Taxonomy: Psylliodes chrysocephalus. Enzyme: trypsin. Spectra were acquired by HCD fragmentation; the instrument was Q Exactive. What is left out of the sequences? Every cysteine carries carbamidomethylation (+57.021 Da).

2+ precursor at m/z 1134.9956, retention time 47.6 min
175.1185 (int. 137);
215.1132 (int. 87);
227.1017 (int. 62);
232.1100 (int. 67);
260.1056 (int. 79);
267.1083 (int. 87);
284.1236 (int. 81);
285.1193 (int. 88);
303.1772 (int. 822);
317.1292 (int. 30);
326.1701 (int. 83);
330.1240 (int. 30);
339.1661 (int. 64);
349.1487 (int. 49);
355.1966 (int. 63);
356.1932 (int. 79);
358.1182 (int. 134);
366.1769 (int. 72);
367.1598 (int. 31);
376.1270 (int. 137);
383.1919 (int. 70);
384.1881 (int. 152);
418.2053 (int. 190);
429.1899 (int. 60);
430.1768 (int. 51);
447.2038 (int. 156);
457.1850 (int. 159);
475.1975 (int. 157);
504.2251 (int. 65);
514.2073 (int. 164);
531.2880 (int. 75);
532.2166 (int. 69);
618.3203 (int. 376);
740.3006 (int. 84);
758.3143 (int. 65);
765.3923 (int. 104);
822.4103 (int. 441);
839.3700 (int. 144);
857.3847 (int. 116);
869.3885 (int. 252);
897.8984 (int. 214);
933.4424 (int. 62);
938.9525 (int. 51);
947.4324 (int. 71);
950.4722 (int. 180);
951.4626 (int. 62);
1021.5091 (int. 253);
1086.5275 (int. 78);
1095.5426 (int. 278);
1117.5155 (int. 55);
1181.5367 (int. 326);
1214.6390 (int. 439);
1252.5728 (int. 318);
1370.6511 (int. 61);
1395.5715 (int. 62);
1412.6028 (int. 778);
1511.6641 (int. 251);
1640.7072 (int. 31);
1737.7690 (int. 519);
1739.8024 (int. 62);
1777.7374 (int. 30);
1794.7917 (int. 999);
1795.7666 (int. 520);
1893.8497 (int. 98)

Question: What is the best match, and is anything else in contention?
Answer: GGTCVGPEVCACAQGFSLDQR - 0.99

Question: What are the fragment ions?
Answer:
| m/z | ion |
|---|---|
| 175.1185 | y_1 |
| 227.1017 | internal PE |
| 232.1100 | internal CV-CO |
| 260.1056 | internal CV |
| 284.1236 | internal GPE |
| 303.1772 | y_2 |
| 317.1292 | internal CVG |
| 326.1701 | internal PEV |
| 358.1182 | b_4-H2O |
| 376.1270 | b_4 |
| 383.1919 | internal VGPE |
| 418.2053 | y_3 |
| 447.2038 | a_5 |
| 457.1850 | b_5-H2O |
| 475.1975 | b_5 |
| 504.2251 | a_6 |
| 514.2073 | b_6-H2O |
| 531.2880 | y_4 |
| 532.2166 | b_6 |
| 618.3203 | y_5 |
| 740.3006 | b_8-H2O |
| 758.3143 | b_8 |
| 765.3923 | y_6 |
| 822.4103 | y_7 |
| 839.3700 | b_9-H2O |
| 857.3847 | b_9 |
| 869.3885 | y_15(2+) |
| 897.8984 | y_16(2+) |
| 933.4424 | y_8-NH3 |
| 947.4324 | y_17(2+) |
| 950.4722 | y_8 |
| 1021.5091 | y_9 |
| 1181.5367 | y_10 |
| 1252.5728 | y_11 |
| 1395.5715 | y_12-NH3 |
| 1412.6028 | y_12 |
| 1511.6641 | y_13 |
| 1640.7072 | y_14 |
| 1737.7690 | y_15 |
| 1794.7917 | y_16 |
| 1893.8497 | y_17 |

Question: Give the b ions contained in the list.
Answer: b4, b5, b6, b8 and b9.

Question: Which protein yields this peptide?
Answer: EGF-like domain-containing protein (PSYICH_LOCUS12196, A0A9P0CZZ8), residues 168 to 188.

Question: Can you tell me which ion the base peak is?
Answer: Assignment for m/z 1794.7917: y_16, i.e. the last 16 residues (GPEVCACAQGFSLDQR), charge 1+.